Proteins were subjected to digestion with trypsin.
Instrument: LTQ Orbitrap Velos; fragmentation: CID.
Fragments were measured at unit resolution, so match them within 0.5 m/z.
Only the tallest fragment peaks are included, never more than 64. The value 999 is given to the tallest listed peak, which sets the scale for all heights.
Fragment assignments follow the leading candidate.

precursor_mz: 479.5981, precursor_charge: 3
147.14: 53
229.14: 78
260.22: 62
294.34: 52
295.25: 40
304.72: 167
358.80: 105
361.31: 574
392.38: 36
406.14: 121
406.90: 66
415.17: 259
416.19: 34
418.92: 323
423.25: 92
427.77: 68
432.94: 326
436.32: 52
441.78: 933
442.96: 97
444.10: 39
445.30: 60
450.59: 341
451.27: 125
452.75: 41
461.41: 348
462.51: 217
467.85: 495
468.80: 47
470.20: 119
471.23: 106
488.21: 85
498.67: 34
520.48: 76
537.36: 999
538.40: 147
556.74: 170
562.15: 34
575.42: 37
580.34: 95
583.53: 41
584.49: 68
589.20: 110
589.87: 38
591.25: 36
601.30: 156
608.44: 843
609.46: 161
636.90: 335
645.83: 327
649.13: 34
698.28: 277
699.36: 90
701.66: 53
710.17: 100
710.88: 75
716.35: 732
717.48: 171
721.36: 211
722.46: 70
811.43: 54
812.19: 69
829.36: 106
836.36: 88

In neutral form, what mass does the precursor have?
That works out to 1435.772 Da: (m/z − 1.00728) × 3.

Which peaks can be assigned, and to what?
  147.14 y_1
  260.22 y_2
  304.72 y_5++
  358.80 b_6++
  361.31 y_6++
  406.14 y_3-NH3 or b_7-H2O++
  415.17 b_7++
  418.92 y_7++
  423.25 y_3
  441.78 b_8-H2O++
  450.59 b_8++
  470.20 b_4-H2O
  488.21 b_4
  537.36 y_4
  538.40 y_4 M+1
  556.74 y_9++
  580.34 b_10-H2O++
  589.20 b_10++
  601.30 b_5
  608.44 y_5
  609.46 y_5 M+1
  636.90 b_11-H2O++
  645.83 b_11++
  698.28 b_6-H2O
  699.36 b_6-H2O M+1
  716.35 b_6
  717.48 b_6 M+1
  721.36 y_6
  722.46 y_6 M+1
  811.43 b_7-H2O
  829.36 b_7
  836.36 y_7

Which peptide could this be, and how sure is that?
QPVYIDLANYIK
Assignment confidence: 99%

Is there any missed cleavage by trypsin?
No.

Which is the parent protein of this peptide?
Carbonic anhydrase (BN1708_001421, A0A0G4MTT0), residues 239 to 250 (shared; other genes: 6).

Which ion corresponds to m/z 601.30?
For m/z 601.30, the assignment is b_5: the first 5 residues (QPVYI), charge 1+.